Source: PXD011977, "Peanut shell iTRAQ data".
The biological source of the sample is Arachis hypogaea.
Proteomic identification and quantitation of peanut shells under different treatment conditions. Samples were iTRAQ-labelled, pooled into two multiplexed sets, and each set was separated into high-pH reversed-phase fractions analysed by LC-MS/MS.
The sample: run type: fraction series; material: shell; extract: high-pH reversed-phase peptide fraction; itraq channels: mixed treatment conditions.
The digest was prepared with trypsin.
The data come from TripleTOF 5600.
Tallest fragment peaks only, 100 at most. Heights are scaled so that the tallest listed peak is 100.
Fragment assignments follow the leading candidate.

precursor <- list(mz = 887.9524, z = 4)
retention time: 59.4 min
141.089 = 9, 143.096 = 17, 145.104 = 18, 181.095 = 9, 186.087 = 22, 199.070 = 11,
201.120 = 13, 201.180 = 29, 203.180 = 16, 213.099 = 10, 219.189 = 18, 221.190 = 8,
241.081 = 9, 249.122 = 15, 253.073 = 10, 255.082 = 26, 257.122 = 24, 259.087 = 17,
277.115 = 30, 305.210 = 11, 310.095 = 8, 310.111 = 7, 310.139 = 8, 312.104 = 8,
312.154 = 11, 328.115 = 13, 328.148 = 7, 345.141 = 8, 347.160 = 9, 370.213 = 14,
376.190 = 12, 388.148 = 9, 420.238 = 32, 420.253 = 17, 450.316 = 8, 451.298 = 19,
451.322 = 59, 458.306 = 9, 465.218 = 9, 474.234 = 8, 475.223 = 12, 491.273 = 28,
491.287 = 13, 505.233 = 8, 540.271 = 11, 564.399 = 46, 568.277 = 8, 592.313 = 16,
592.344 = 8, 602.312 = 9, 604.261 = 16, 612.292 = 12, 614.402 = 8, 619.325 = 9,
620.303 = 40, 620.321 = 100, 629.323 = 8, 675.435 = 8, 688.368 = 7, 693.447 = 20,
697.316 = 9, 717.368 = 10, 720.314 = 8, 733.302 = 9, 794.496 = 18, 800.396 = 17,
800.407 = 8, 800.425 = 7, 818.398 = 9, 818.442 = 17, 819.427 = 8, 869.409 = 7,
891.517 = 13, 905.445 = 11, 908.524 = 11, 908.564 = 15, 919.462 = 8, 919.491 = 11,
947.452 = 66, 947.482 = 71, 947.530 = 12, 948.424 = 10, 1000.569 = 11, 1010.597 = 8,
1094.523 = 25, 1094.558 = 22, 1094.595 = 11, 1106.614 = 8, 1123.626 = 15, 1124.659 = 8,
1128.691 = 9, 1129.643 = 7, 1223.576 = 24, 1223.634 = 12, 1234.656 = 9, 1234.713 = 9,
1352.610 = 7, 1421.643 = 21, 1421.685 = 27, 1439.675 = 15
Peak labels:
mz,ion
257.122,internal GQA
305.210,cleaved tag
310.139,internal EPT-H2O
328.148,internal EPT
345.141,internal ENT
420.238,b1
451.322,y1
491.273,b2
564.399,y2
592.313,a3
602.312,b3-H2O
604.261,internal PTEFE
620.321,b3
675.435,y3-H2O
693.447,y3
717.368,b4
733.302,internal PTEFEE
794.496,y4
800.407,b5-H2O
891.517,y5-NH3
908.524,y5
919.462,a6
947.452,b6
1094.523,b7
1106.614,y7-NH3
1123.626,y7
1223.576,b8
1234.656,y8-H2O
1352.610,b9
1421.643,b10-H2O
1439.675,b10
Candidate: [iTRAQ8plex]-DAEPTEFEESIGQALFDLENTNTELK[iTRAQ8plex] (prob. 99%)
PTMs: an iTRAQ 8-plex tag on the N-terminus and an iTRAQ 8-plex tag on K26
Elemental formula: C141[13C]14H242N36[15N]2O56
Calculated mass: 3547.7667 Da
Intensity explained: 42%
Observed mass: 3547.780 Da
Order not fixed by the main ion series: T5-E6, I11-E19, N20-T21